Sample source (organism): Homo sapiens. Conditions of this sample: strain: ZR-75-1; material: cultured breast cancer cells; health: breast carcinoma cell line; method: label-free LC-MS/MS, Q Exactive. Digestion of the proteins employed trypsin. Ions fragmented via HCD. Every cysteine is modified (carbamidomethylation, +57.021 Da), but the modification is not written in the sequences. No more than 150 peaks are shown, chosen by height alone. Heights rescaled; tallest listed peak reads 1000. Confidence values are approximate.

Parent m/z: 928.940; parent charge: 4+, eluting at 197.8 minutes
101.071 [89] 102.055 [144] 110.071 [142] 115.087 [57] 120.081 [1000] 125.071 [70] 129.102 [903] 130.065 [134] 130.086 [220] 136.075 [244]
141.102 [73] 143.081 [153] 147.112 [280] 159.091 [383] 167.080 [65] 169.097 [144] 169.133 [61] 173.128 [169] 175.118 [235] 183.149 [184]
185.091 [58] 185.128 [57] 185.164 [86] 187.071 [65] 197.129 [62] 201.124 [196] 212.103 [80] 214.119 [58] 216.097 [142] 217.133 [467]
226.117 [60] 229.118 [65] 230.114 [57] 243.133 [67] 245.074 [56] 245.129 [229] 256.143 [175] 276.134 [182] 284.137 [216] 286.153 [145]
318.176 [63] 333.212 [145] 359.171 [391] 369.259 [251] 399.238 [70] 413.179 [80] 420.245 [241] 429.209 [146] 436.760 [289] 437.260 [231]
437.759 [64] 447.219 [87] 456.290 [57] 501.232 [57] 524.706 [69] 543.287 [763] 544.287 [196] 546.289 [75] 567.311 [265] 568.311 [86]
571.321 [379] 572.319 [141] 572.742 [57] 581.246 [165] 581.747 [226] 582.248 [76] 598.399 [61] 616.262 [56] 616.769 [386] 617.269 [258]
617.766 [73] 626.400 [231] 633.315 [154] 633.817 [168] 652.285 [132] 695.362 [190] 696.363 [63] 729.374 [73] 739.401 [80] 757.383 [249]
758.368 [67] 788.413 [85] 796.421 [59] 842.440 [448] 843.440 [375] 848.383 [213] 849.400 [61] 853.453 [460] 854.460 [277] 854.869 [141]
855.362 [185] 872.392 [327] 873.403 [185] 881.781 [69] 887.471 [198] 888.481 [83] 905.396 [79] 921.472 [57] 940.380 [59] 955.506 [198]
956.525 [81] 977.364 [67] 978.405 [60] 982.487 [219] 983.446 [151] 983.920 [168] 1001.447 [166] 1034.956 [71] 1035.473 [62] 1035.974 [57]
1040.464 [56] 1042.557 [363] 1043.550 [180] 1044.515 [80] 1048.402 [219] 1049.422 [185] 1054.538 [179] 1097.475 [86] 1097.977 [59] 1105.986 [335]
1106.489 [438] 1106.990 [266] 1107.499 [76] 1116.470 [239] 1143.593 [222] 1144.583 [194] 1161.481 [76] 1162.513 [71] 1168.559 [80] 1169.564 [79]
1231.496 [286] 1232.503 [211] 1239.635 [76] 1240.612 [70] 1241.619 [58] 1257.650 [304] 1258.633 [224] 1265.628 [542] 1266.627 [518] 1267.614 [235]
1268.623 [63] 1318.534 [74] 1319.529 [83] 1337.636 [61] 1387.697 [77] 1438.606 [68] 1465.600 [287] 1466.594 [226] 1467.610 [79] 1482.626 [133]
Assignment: RIVSDGEDEDDSFKDTSSINPFNTSLFQFSSVK at M+1
How sure: highly likely
Runners-up: none
Elemental formula: C161H243N41O60 | Organism: Homo sapiens | Observed mass: 3711.731 Da (M+1 peak) | Order taken from the database: R1-V3, G6-E7, K14-D15, S17-N20, P21-F22, S31-V32
Fragment ions: 101.071 [Q immonium]; 102.055 [E immonium]; 120.081 [F immonium]; 129.102 [y1-H2O]; 130.086 [y1-NH3]; 147.112 [y1]; 333.212 [y3]; 359.171 [internal-NPF]; 369.259 [b3]; 420.245 [y4]; 456.290 [b4]; 501.232 [b9 2+]; 567.311 [y5]; 568.311 [y5 isotope]; 571.321 [b5]; 572.319 [b5 isotope]; 616.262 [b11 2+]; 616.769 [b11 2+ isotope]; 617.269 [b11 2+ 2nd isotope]; 617.766 [b11 2+ 3rd isotope]; 695.362 [y6]; 696.363 [y6 isotope]; 757.383 [b7]; 842.440 [y7]; 843.440 [y7 isotope]; 854.869 [b15 2+]; 872.392 [b8]; 873.403 [b8 isotope]; 905.396 [b16 2+]; 940.380 [b17-NH3 2+]; 955.506 [y8]; 983.446 [b9-H2O]; 983.920 [b18-NH3 2+]; 1001.447 [b9]; 1040.464 [b19-NH3 2+]; 1042.557 [y9]; 1097.475 [b20-NH3 2+]; 1097.977 [b20-NH3 2+ isotope]; 1105.986 [b20 2+]; 1106.489 [b20 2+ isotope]; 1106.990 [b20 2+ 2nd isotope]; 1107.499 [b20 2+ 3rd isotope]; 1116.470 [b10]; 1143.593 [y10]; 1231.496 [b11]; 1232.503 [b11 isotope]; 1239.635 [y11-H2O]; 1240.612 [y11-NH3]; 1241.619 [y11-NH3 isotope]; 1257.650 [y11]; 1318.534 [b12]; 1319.529 [b12 isotope]; 1387.697 [y12-NH3]; 1465.600 [b13]; 1466.594 [b13 isotope]
Probable co-eluting peptide: KLVWVPSDKSGFEPASLKEEVGEEAIVELVENGK/4 at m/z 928.99, with 318.176 [y3]; 447.219 [y4]; 546.289 [y5]; 626.400 [b5]; 788.413 [y7]